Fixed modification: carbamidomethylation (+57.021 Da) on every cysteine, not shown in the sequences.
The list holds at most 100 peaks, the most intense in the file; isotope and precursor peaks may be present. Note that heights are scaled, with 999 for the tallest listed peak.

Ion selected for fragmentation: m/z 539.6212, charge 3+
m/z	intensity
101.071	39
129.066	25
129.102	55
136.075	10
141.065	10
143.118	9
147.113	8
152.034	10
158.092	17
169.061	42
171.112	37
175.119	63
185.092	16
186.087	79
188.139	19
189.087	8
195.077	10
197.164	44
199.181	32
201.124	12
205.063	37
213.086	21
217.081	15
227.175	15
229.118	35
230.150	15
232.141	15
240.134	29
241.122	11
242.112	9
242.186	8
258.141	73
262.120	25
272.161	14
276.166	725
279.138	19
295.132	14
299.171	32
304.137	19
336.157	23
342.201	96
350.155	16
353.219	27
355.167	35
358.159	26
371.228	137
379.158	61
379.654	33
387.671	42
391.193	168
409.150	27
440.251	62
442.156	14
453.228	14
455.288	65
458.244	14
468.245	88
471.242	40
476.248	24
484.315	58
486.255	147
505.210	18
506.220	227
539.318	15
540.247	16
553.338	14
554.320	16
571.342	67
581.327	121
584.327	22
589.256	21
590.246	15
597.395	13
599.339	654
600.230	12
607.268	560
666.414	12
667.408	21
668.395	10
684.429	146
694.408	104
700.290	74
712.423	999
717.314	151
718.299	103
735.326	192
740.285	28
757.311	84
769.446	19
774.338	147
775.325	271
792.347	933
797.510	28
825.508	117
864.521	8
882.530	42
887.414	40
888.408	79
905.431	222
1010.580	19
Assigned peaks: 175.12 (y1), 276.17 (y2), 391.19 (y3), 506.22 (y4), 607.27 (y5), 304.14 (y5²⁺), 735.33 (y6), 792.35 (y7), 905.43 (y8), 258.14 (b2), 371.23 (b3), 486.26 (b4), 599.34 (b5), 712.42 (b6), 825.51 (b7), 882.53 (b8), 1010.58 (b9), 158.09 (y1-NH3), 589.26 (y5-H2O), 590.25 (y5-NH3), 295.13 (y5-H2O²⁺), 717.31 (y6-H2O), 718.30 (y6-NH3), 774.34 (y7-H2O), 775.33 (y7-NH3), 387.67 (y7-H2O²⁺), 887.41 (y8-H2O), 888.41 (y8-NH3), 240.13 (b2-H2O), 353.22 (b3-H2O), 468.25 (b4-H2O), 581.33 (b5-H2O), 694.41 (b6-H2O), 864.52 (b8-H2O), 230.15 (a2), 571.34 (a5), 684.43 (a6), 797.51 (a7), 143.12 (int. LG-CO), 171.11 (int. LG), 186.09 (int. GQ), 189.09 (int. TD-CO), 199.18 (int. LL-CO), 201.12 (int. ID-CO), 217.08 (int. TD), 227.18 (int. LL), 229.12 (int. ID), 299.17 (int. LGQ), 342.20 (int. IDL), 358.16 (int. EID), 455.29 (int. IDLL), 471.24 (int. EIDL), 101.07 (imm. Q)
Ranking:
- KEIDLLLGQTDDTR (near certain, 99%)
Mods: none; Calculated monoisotopic mass: 1615.8417 Da; Error: +0.0 ppm; Intensity explained: 86%; Backbone bonds with an ion: 12 of 13; Measured neutral mass: 1615.842 Da

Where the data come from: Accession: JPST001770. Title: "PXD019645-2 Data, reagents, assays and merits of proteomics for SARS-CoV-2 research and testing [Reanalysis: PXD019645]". Enzyme: trypsin. Instrument used: Orbitrap Fusion Lumos.